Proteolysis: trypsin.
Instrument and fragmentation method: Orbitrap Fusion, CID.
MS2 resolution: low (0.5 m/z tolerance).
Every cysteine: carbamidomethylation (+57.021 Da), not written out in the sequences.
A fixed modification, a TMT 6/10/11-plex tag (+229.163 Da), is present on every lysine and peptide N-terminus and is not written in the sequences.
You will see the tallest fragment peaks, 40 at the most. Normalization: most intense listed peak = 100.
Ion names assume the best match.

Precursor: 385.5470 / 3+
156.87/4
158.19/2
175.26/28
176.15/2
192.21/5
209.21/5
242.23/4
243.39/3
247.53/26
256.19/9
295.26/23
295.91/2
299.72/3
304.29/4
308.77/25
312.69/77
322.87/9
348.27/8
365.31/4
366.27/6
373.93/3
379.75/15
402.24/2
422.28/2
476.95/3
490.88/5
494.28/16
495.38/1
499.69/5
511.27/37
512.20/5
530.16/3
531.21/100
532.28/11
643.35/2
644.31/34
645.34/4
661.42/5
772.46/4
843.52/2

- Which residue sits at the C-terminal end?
  R, arginine.

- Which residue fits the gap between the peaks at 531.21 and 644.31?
  A residue mass of 113.08, that of leucine or isoleucine (L/I), matches the observed gap of 113.10.

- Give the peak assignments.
  175.26 is y1 +R, 192.21 is y3(2+) +AH, 511.27 is y4 +Q, 256.19 is y4(2+), 312.69 is y5(2+) +I, 531.21 is b2 +WD, 644.31 is b3 +I, 322.87 is b3(2+), 772.46 is b4 +Q, 843.52 is b5 +A, 490.88 is b6(2+) +H, 366.27 is y3-NH3, 494.28 is y4-NH3, 247.53 is y6(3+) or y4-NH3(2+), 379.75 is precursor-H2O(3+), 495.38 is y4-NH3 13C, 512.20 is y4 13C, 532.28 is b2 13C, 645.34 is b3 13C

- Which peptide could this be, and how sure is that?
  WDIQAHR (confidence 99%)

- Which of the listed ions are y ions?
  y1, y3, y4 and y5.

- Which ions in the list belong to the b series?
  b2, b3, b4, b5 and b6.